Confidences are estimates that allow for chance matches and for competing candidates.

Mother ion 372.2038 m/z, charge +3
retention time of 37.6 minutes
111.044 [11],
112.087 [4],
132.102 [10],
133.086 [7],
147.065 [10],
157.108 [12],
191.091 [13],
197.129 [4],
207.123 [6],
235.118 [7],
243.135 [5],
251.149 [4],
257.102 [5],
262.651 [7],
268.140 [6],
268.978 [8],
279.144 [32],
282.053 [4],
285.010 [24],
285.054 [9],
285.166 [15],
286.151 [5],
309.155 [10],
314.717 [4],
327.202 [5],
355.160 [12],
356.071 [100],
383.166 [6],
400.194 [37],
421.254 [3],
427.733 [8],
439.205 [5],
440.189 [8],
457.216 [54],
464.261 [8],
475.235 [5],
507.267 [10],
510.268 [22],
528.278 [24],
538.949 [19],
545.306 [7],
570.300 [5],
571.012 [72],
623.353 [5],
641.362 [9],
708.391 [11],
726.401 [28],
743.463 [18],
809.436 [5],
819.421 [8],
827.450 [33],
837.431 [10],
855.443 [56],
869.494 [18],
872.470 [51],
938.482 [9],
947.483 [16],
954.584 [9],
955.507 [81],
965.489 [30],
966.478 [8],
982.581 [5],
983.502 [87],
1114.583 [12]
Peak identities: y1 132.102 | y4 545.306 | b2 285.166 | b3 400.194 | b4 457.216 | b5 570.300 | b6 726.401 | b7 855.443 | b8 983.502 | y2-NH3 243.135 | y4-NH3 528.278 | y5-NH3 641.362 | b2-NH3 268.140 | b3-NH3 383.166 | b4-H2O 439.205 | b4-NH3 440.189 | b6-H2O 708.391 | b7-H2O 837.431 | b8-H2O 965.489 | b8-NH3 966.478 | a7 827.450 | a8 955.507 | R-NH3 immonium 112.087
Call: RQDGLREQL
Est. probability: 99%
PTMs: none; Elemental formula: C45H79N17O16; Calculated monoisotopic mass: 1113.5891 Da; Precursor mass error: +0.4 ppm; Bonds covered: 7 of 8; Precursor neutral mass: 1113.590 Da; Residues the ladder does not order: R1-Q2

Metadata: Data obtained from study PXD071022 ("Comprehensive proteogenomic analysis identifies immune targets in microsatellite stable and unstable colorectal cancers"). The sample was taken from Homo sapiens. Recorded for this sample: material: primary tumor tissue (colon); clinical group: mucinous adenocarcinoma; extract: HLA class I peptides (W6/32 immunoprecipitation). A protease was not used on the sample before the peptides were measured. For these measurements the instrument was Orbitrap Ascend.